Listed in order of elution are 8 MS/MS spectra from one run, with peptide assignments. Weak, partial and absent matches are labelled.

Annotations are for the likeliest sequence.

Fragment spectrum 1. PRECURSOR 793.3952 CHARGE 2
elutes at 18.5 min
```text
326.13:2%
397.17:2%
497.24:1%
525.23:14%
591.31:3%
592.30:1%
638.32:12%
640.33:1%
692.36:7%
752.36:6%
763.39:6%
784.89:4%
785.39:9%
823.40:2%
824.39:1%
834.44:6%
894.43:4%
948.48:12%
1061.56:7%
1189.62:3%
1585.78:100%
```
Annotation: none made
Putative IDs: unassigned

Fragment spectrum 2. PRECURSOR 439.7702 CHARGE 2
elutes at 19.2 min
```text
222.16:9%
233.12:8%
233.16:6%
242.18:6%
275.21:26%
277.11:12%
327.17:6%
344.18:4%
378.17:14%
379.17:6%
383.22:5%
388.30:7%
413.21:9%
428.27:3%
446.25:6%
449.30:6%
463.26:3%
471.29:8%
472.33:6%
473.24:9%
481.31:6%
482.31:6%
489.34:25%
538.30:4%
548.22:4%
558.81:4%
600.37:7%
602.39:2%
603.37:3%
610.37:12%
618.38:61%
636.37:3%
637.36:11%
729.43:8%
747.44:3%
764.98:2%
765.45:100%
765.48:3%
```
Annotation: 275.21 = y2, 388.30 = y3, 489.34 = y4, 618.38 = y5, 765.45 = y6, 383.22 = y6(2+), 600.37 = y5-18, 747.44 = y6-18, 473.24 = b4-18, 233.16 = a2, 242.18 = internal-IK, 344.18 = internal-ETI, 378.17 = internal-FET
Putative IDs: {"IFETIKK": "90%"}
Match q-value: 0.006

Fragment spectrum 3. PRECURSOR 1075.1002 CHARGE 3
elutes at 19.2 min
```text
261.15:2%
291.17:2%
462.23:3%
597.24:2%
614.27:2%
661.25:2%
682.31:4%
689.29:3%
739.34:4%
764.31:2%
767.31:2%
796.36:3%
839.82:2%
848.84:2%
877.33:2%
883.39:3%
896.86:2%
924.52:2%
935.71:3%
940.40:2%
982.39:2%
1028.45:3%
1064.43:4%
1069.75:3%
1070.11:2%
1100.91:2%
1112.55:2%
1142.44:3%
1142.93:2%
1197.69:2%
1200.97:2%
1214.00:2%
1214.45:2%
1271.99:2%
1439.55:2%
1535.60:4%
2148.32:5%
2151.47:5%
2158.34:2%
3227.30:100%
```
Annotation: 291.17 = y3, 462.23 = y6, 682.31 = y8, 739.34 = y9, 796.36 = y10, 883.39 = y11, 940.40 = y12, 614.27 = y15(2+), 764.31 = y19(2+), 597.24 = b8, 767.31 = b20(2+), 848.84 = b21(2+), 877.33 = b22(2+), 1142.44 = b28(2+), 1214.45 = b30(2+), 839.82 = b21-18(2+), 896.86 = b23-18(2+)
Putative IDs: {"GGSGGSHGGGSGFGGESGGSYGGGEEASGSGGGYGGGSGK": "90%"}
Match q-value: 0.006

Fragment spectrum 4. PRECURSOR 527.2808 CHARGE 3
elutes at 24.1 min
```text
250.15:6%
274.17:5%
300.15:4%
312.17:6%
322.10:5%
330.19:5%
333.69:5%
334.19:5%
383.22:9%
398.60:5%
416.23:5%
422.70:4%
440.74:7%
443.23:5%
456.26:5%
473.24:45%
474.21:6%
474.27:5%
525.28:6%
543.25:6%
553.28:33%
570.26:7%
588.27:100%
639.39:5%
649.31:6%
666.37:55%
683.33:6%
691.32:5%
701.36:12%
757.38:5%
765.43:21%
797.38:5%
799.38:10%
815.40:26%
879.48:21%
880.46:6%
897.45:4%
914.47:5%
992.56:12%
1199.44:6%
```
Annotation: none made
Putative IDs: no reliable match

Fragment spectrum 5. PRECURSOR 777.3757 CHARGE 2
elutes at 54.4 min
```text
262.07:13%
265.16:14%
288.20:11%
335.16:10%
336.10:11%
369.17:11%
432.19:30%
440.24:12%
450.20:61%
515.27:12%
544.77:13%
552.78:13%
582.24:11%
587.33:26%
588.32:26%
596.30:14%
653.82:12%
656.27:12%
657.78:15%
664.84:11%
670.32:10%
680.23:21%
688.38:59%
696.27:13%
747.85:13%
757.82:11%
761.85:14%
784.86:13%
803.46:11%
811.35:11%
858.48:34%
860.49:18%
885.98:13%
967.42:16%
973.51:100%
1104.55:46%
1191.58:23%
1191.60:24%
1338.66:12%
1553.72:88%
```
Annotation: none made
Putative IDs: no peptide assigned

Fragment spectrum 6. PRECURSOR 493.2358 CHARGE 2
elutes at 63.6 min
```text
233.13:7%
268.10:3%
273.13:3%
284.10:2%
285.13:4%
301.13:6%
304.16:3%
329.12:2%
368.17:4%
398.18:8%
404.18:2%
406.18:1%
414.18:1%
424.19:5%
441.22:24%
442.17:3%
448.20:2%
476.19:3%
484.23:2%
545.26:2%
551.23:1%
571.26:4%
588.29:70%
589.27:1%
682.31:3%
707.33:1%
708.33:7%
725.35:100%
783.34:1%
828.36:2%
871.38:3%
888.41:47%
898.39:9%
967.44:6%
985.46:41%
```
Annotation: none made
Putative IDs: no confident match

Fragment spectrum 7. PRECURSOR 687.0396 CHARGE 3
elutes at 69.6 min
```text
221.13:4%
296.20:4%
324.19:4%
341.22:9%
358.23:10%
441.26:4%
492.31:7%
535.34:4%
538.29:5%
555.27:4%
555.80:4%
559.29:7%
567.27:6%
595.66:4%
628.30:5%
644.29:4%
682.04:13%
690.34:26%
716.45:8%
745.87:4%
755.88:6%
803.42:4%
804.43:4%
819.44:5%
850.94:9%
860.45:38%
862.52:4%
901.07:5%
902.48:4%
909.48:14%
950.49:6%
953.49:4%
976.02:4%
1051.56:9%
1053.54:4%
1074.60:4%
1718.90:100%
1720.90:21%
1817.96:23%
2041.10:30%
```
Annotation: none made
Putative IDs: no confident match

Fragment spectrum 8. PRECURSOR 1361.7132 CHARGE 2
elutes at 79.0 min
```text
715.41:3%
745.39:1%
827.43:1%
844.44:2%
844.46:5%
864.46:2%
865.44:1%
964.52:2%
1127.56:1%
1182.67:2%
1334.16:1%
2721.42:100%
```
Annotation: none made
Putative IDs: no peptide assigned

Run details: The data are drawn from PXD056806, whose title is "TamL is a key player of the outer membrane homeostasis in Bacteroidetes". Sample source (organism): Flavobacterium johnsoniae. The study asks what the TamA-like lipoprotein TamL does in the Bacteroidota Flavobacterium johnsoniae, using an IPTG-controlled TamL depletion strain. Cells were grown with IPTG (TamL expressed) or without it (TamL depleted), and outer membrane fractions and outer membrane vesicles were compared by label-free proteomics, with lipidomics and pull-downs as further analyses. Sample conditions: medium: CYE medium. The protease used was trypsin. Analysis was carried out on timsTOF Pro.